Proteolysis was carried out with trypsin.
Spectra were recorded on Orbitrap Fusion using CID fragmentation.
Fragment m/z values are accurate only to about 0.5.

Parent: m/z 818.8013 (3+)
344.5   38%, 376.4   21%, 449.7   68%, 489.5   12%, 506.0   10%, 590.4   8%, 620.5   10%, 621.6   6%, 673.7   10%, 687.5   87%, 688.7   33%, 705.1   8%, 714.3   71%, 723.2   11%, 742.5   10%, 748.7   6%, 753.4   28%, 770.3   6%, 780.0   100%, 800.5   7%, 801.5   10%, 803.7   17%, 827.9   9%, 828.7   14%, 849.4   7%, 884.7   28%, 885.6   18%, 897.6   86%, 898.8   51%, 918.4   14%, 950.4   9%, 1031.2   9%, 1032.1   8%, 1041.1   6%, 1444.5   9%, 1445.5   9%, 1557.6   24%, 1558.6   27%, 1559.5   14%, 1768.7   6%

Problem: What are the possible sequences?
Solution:
1. VIPYFTQTPYSFLPLPTIK[TMT6plex] (0.99)

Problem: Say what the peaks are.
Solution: 344.5 y4^2+, 376.4 y1, 449.7 y6^2+, 489.5 y2, 506.0 y7^2+, 590.4 y3, 620.5 b5, 687.5 y4, 688.7 y4 iso1, 714.3 b12-18^2+, 723.2 b12^2+, 753.4 y11^2+, 770.3 b13-18^2+, 800.5 y5, 803.7 y12^2+, 827.9 b14^2+, 849.4 b7, 884.7 b15^2+, 897.6 y6, 918.4 y14^2+, 950.4 b8, 1031.2 b18-18^2+

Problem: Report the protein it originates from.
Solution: Basement membrane-specific heparan sulfate proteoglycan core protein (Hspg2, Q05793), residues 2983 to 3001.

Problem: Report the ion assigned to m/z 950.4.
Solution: It is b8 at m/z 950.4: the first 8 residues (VIPYFTQT), charge 1+.

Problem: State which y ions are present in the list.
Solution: y1, y2, y3, y4, y5, y6, y7, y11, y12 and y14.

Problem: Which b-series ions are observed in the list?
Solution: b5, b7, b8, b12, b14 and b15.